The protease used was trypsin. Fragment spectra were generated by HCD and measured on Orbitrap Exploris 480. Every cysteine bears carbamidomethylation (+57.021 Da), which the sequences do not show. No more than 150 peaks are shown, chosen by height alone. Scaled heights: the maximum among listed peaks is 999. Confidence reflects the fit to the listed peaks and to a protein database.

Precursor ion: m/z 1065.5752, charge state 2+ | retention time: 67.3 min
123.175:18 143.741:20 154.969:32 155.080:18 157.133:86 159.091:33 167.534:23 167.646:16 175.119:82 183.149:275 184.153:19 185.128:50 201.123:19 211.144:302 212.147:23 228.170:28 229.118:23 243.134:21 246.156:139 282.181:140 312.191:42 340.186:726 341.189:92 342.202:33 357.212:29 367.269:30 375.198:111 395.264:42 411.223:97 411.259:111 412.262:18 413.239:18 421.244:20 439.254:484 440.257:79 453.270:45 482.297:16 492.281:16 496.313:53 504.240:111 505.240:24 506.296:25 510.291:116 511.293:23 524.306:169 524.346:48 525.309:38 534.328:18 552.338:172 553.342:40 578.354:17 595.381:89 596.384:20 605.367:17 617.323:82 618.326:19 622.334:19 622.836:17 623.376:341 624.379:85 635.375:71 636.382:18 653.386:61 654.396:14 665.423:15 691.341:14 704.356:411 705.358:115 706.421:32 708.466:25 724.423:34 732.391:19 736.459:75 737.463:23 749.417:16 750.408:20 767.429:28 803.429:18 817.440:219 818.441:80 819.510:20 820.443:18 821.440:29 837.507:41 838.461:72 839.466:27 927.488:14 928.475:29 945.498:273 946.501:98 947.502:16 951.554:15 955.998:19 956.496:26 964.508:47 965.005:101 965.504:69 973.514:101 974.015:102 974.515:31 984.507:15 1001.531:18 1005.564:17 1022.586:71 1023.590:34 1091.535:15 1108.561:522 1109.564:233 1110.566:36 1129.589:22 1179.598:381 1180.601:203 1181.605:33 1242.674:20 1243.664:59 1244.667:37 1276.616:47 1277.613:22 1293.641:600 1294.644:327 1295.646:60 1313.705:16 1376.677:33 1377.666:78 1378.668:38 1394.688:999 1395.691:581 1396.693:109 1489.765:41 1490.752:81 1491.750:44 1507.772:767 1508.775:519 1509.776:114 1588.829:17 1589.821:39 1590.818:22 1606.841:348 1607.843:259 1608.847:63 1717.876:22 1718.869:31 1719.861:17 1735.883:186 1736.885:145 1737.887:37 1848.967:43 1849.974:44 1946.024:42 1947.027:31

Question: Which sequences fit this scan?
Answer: ALPLEVLTNAYQISLEEAR (confidence 0.99)

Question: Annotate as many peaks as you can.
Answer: 157.133: a2 | 175.119: y1 | 183.149: int LP-CO | 184.153: int LP-CO isotope | 185.128: b2 | 201.123: int IS | 211.144: int LP | 212.147: int LP isotope | 229.118: int EV | 243.134: int LE | 246.156: y2 | 282.181: b3 | 340.186: int PLE | 341.189: int PLE isotope | 342.202: int LEV | 367.269: a4 | 375.198: y3 | 395.264: b4 | 439.254: int PLEV | 440.257: int PLEV isotope | 453.270: int LPLE | 496.313: a5 | 504.240: y4 | 505.240: y4 isotope | 506.296: b5-H2O | 524.306: b5 | 525.309: b5 isotope | 552.338: int PLEVL | 553.342: int PLEVL isotope | 595.381: a6 | 596.384: a6 isotope | 605.367: b6-H2O | 617.323: y5 | 618.326: y5 isotope | 623.376: b6 | 624.379: b6 isotope | 653.386: int PLEVLT | 654.396: int PLEVLT isotope | 704.356: y6 | 705.358: y6 isotope | 708.466: a7 | 736.459: b7 | 737.463: b7 isotope | 817.440: y7 | 818.441: y7 isotope | 837.507: b8 | 927.488: y8-H2O | 928.475: y8-NH3 | 945.498: y8 | 946.501: y8 isotope | 947.502: y8 2nd isotope | 951.554: b9 | 964.508: y17-H2O++ | 965.005: y17-NH3++ | 965.504: y17-NH3++ isotope | 973.514: y17++ | 974.015: y17++ isotope | 974.515: y17++ 2nd isotope | 1005.564: b10-NH3 | 1022.586: b10 | 1023.590: b10 isotope | 1091.535: y9-NH3 | 1108.561: y9 | 1109.564: y9 isotope | 1110.566: y9 2nd isotope | 1179.598: y10 | 1180.601: y10 isotope | 1181.605: y10 2nd isotope | 1276.616: y11-NH3 | 1277.613: y11-NH3 isotope | 1293.641: y11 | 1294.644: y11 isotope | 1295.646: y11 2nd isotope | 1313.705: b12 | 1376.677: y12-H2O | 1377.666: y12-NH3 | 1378.668: y12-NH3 isotope | 1394.688: y12 | 1395.691: y12 isotope | 1396.693: y12 2nd isotope | 1489.765: y13-H2O | 1490.752: y13-NH3 | 1491.750: y13-NH3 isotope | 1507.772: y13 | 1508.775: y13 isotope | 1509.776: y13 2nd isotope | 1588.829: y14-H2O | 1589.821: y14-NH3 | 1590.818: y14-NH3 isotope | 1606.841: y14 | 1607.843: y14 isotope | 1608.847: y14 2nd isotope | 1717.876: y15-H2O | 1718.869: y15-NH3 | 1719.861: y15-NH3 isotope | 1735.883: y15 | 1736.885: y15 isotope | 1737.887: y15 2nd isotope | 1848.967: y16 | 1849.974: y16 isotope | 1946.024: y17 | 1947.027: y17 isotope

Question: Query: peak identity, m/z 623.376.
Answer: The peak at m/z 623.376 is assigned to b6, which represents the first 6 residues (ALPLEV), charge 1+.

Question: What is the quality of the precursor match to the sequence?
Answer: -0.5 ppm, based on a calculated m/z of 1065.5757.

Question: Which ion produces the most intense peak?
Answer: The signal at m/z 1394.688 is annotated y12: the last 12 residues (TNAYQISLEEAR), charge 1+.